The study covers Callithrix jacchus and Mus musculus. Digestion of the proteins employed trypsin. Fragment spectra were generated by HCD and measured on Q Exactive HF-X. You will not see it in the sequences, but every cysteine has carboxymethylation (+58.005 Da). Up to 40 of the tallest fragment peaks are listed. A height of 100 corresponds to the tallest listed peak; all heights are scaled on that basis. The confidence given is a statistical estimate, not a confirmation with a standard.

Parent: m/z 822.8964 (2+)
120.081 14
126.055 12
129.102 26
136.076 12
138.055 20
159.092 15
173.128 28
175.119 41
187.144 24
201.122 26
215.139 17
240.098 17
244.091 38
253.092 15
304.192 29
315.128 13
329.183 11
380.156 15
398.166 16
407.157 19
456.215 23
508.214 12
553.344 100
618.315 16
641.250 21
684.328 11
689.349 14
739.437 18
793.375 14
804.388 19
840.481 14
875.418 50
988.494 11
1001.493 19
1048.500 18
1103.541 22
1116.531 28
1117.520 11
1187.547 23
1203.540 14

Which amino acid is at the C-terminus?
Arginine (R).

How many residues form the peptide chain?
Peptide length = 15 residues.

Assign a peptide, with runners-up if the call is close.
TLNEADCTSVPPAIR
Estimated confidence: 0.99

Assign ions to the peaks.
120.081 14 unknown
126.055 12 unknown
129.102 26 unknown
136.076 12 unknown
138.055 20 unknown
159.092 15 unknown
173.128 28 unknown
175.119 41 y1
187.144 24 a2
201.122 26 unknown
215.139 17 b2
240.098 17 unknown
244.091 38 unknown
253.092 15 unknown
304.192 29 unknown
315.128 13 NEA internal
329.183 11 b3
380.156 15 unknown
398.166 16 unknown
407.157 19 unknown
456.215 23 unknown
508.214 12 unknown
553.344 100 y5
618.315 16 unknown
641.250 21 unknown
684.328 11 unknown
689.349 14 unknown
739.437 18 y7
793.375 14 unknown
804.388 19 unknown
840.481 14 y8
875.418 50 unknown
988.494 11 unknown
1001.493 19 y9
1048.500 18 unknown
1103.541 22 unknown
1116.531 28 y10
1117.520 11 unknown
1187.547 23 unknown
1203.540 14 unknown

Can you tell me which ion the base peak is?
m/z 553.344: y5, the last 5 residues (PPAIR), charge 1+.

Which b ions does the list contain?
b2 and b3.

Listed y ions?
y1, y5, y7, y8, y9 and y10.

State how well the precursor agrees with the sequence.
The m/z calculates to 822.8985, so the error is -2.6 ppm.